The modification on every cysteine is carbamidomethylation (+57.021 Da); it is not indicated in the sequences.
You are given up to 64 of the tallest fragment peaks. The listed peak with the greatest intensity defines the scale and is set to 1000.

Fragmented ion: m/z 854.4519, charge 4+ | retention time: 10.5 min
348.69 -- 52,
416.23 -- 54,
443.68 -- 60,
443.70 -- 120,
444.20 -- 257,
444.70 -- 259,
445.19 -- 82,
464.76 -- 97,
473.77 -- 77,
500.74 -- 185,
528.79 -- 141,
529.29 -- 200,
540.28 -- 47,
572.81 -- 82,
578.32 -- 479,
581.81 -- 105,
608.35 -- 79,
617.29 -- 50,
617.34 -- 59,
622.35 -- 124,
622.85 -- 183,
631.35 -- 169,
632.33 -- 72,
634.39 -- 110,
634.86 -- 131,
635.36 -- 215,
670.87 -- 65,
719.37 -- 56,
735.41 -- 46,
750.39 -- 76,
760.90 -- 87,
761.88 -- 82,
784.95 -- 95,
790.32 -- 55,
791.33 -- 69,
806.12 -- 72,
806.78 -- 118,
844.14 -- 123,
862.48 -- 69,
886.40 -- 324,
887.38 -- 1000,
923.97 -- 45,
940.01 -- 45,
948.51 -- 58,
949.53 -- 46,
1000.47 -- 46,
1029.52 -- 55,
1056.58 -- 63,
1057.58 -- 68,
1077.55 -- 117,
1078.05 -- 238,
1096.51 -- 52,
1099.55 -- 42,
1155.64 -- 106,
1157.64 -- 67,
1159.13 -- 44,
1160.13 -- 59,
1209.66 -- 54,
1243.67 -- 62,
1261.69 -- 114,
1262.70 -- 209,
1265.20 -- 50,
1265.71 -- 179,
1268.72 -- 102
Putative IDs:
1. AKPAFYAIVNSVPPLPTEPPVQVIPGDVNGDGR, probability 0.90
Modified residues: none; Precursor error: -5.8 ppm; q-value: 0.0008; Protein match: Beta-xylanase (Cthe_1838, A3DGI0); Precursor neutral mass: 3413.778 Da; Order not fixed by the main ion series: A1-I8, V9-S11, P13-L15, P16-E18, P19-Q22, V23-I24, P25-D27, V28-R33
Peak assignments: 443.70 y9++, 529.29 b10-H2O++, 572.81 b11-H2O++, 581.81 b11++, 617.29 y6, 622.35 b12-H2O++, 622.85 b12-NH3++, 631.35 b12++, 634.39 PPVQVI internal, 670.87 b13-H2O++, 784.95 b15++, 862.48 b8, 886.40 y9, 923.97 y18++, 940.01 b18-NH3++, 948.51 b18++, 1057.58 b10-H2O, 1077.55 y21++, 1078.05 y21++ isotope, 1159.13 b22++, 1243.67 b12-H2O, 1261.69 b12, 1265.20 b24++

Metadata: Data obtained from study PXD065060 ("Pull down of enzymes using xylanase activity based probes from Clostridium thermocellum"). The sample derives from Acetivibrio thermocellus DSM 2360. Experimental condition: strain: DSM 2360; material: secretome; medium: MTC medium with cellobiose. Digestion: trypsin. Acquired on timsTOF HT.